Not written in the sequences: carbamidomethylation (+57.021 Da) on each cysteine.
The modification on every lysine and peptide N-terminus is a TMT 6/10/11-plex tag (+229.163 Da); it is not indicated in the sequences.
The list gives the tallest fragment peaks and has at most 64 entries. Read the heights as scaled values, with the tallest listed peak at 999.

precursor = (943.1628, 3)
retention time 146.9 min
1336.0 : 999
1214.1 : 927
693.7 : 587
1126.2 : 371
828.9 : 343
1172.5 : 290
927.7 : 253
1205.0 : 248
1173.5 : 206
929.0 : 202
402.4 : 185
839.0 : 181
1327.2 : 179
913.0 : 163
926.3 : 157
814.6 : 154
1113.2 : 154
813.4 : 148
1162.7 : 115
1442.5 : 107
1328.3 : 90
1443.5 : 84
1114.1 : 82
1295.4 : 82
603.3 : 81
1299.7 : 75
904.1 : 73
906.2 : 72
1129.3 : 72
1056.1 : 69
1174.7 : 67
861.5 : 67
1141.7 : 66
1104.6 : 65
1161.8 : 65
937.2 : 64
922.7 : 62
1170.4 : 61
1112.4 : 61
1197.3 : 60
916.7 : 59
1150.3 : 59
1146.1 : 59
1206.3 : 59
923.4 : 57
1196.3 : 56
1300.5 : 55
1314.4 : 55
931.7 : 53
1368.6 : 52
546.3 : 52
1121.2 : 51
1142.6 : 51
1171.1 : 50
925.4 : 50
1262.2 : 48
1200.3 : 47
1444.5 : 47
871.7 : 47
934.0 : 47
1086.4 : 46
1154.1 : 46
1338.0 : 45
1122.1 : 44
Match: GDSGGPLICNIEGRPTLSGIVSWGR
Probability correct: 99%
Lower-ranked matches: none
Mods: only the fixed ones | Chemical formula: C119[13C]4H200N35[15N]O38S | Calculated mass: 2826.4650 Da | Precursor mass error: +0.6 ppm | Bonds covered: 13 of 24 | Protein match: Urokinase-type plasminogen activator (Plau, P06869) | Protein positions: 376-400 | Organism: Mus musculus | Measured neutral mass: 2826.467 Da | Stretches of unproven order: G1-D2, S3-G4, P6-L7, I11-E12, G13-R14, P15-T16, S18-I20, V21-G24
Peak assignments:
1336.0 : 999 "unknown"
1214.1 : 927 "y_23²⁺"
693.7 : 587 "y_13²⁺"
1126.2 : 371 "unknown"
828.9 : 343 "b_14²⁺"
1172.5 : 290 "y_11"
927.7 : 253 "b_16²⁺"
1205.0 : 248 "unknown"
1173.5 : 206 "y_11 isotope"
929.0 : 202 "unknown"
402.4 : 185 "unknown"
839.0 : 181 "unknown"
1327.2 : 179 "b_24²⁺"
913.0 : 163 "unknown"
926.3 : 157 "b_8"
814.6 : 154 "y_15²⁺"
1113.2 : 154 "y_20²⁺"
813.4 : 148 "b_7"
1162.7 : 115 "unknown"
1442.5 : 107 "b_12"
1328.3 : 90 "unknown"
1443.5 : 84 "b_12 isotope"
1114.1 : 82 "unknown"
1295.4 : 82 "b_11-H2O"
603.3 : 81 "b_5"
1299.7 : 75 "unknown"
904.1 : 73 "unknown"
906.2 : 72 "unknown"
1129.3 : 72 "unknown"
1056.1 : 69 "unknown"
1174.7 : 67 "unknown"
861.5 : 67 "y_8"
1141.7 : 66 "y_21²⁺"
1104.6 : 65 "unknown"
1161.8 : 65 "unknown"
937.2 : 64 "precursor-H2O³⁺"
922.7 : 62 "unknown"
1170.4 : 61 "unknown"
1112.4 : 61 "b_20²⁺"
1197.3 : 60 "unknown"
916.7 : 59 "unknown"
1150.3 : 59 "unknown"
1146.1 : 59 "unknown"
1206.3 : 59 "unknown"
923.4 : 57 "unknown"
1196.3 : 56 "unknown"
1300.5 : 55 "unknown"
1314.4 : 55 "unknown"
931.7 : 53 "unknown"
1368.6 : 52 "y_13-NH3"
546.3 : 52 "unknown"
1121.2 : 51 "unknown"
1142.6 : 51 "unknown"
1171.1 : 50 "unknown"
925.4 : 50 "unknown"
1262.2 : 48 "unknown"
1200.3 : 47 "b_10"
1444.5 : 47 "unknown"
871.7 : 47 "unknown"
934.0 : 47 "unknown"
1086.4 : 46 "b_9"
1154.1 : 46 "unknown"
1338.0 : 45 "unknown"
1122.1 : 44 "unknown"

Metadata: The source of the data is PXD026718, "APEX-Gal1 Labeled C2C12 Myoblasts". The sample material stems from Mus musculus. Recorded for this sample: strain: C2C12; material: myoblast cells; treatment: APEX-galectin-1 proximity labeling; extract: streptavidin enrichment of biotinylated proteins. For digestion, trypsin was used. Fragmentation: CID; instrument: Orbitrap Fusion. Low-resolution MS/MS; allow 0.5 m/z on fragment masses.